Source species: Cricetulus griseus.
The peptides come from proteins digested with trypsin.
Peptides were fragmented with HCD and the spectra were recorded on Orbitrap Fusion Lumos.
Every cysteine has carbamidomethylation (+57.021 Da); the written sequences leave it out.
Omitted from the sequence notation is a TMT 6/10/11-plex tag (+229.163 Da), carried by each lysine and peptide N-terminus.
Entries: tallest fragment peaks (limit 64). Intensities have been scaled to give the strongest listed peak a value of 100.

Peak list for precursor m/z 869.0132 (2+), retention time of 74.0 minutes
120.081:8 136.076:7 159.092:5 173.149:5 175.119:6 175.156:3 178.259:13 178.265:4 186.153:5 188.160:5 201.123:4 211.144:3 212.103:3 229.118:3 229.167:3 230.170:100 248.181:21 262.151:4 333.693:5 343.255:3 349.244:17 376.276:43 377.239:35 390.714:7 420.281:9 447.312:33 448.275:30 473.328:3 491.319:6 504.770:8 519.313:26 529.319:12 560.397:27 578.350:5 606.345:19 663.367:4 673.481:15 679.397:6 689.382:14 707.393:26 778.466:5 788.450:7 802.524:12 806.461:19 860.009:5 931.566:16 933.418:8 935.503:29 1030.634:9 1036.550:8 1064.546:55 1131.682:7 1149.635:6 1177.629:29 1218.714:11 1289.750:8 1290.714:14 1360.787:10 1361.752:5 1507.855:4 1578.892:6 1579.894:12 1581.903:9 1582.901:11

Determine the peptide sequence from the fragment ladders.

Converting the precursor at m/z 869.0132 (2+) to neutral mass gives 1736.012 Da.

y-ion ladder, read starting at the C-terminus, from H2O plus a proton (19.018):
y1 376.276: +357.258 = K(+229.16)
y2 447.312: +71.036 = A
y3 560.397: +113.085 = L/I
y4 673.481: +113.084 = L/I
y5 802.524: +129.043 = E
y6 931.566: +129.042 = E
y7 1030.634: +99.068 = V
y8 1131.682: +101.048 = T
y9 1218.714: +87.032 = S
y10 1289.750: +71.036 = A
y11 1360.787: +71.037 = A
Interval from the last y ion to the full peptide (MH+): 376.23 = F with the terminal +229.16

b series read N-terminus first; origin at a proton (1.007):
b1 377.239: +376.232 = F with the terminal +229.16
b2 448.275: +71.036 = A
b3 519.313: +71.038 = A
b4 606.345: +87.032 = S
b5 707.393: +101.048 = T
b6 806.461: +99.068 = V
b7 935.503: +129.042 = E
b8 1064.546: +129.043 = E
b9 1177.629: +113.083 = L/I
b10 1290.714: +113.085 = L/I
b11 1361.752: +71.038 = A
Going from the last b ion to the whole peptide (MH+ minus water): 357.26 = K(+229.16)

Match: FAASTVEEILAK, calculated mass 1736.013 Da. The steps do not tell L from I, so the letters chosen there are not shown by the ladders.

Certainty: 99%
Explained peaks: 120.081: Imm-F | 201.123: int(TV) | 229.118: int(VE) | 230.170: intact tag | 349.244: a1 | 376.276: y1 | 377.239: b1 | 420.281: a2 | 447.312: y2 | 448.275: b2 | 491.319: a3 | 519.313: b3 | 560.397: y3 | 578.350: a4 | 606.345: b4 | 673.481: y4 | 679.397: a5 | 689.382: b5-H2O | 707.393: b5 | 778.466: a6 | 788.450: b6-H2O | 802.524: y5 | 806.461: b6 | 860.009: precursor-H2O²⁺ | 931.566: y6 | 935.503: b7 | 1030.634: y7 | 1036.550: a8 | 1064.546: b8 | 1131.682: y8 | 1149.635: a9 | 1177.629: b9 | 1218.714: y9 | 1289.750: y10 | 1290.714: b10 | 1360.787: y11 | 1361.752: b11